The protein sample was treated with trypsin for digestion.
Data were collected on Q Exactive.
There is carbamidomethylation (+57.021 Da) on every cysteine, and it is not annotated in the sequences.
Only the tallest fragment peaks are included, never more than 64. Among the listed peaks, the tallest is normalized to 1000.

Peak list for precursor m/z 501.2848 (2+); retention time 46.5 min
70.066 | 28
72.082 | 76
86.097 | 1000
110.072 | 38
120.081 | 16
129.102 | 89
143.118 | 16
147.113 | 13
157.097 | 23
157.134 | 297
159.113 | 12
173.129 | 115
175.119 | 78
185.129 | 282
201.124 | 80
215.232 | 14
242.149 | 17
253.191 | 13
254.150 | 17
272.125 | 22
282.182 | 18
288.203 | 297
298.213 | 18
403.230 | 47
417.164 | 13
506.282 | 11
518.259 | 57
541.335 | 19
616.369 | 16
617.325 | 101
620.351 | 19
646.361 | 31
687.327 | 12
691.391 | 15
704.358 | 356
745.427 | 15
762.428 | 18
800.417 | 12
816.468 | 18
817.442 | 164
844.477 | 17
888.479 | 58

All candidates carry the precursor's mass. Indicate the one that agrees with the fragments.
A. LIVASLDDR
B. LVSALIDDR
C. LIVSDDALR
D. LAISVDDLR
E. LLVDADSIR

D. b and y ions matched in the spectrum: 3 for A, 3 for B, 3 for C, 10 for D and 3 for E.

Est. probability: 99%
Marked peaks:
* 72.082 = imm(V)
* 86.097 = imm(L/I)
* 157.134 = a2
* 173.129 = int(IS-CO)
* 175.119 = y1
* 185.129 = b2
* 201.124 = int(IS)
* 288.203 = y2
* 298.213 = b3
* 403.230 = y3
* 417.164 = int(SVDD)
* 518.259 = y4
* 617.325 = y5
* 687.327 = y6-NH3
* 704.358 = y6
* 800.417 = y7-NH3
* 817.442 = y7
* 888.479 = y8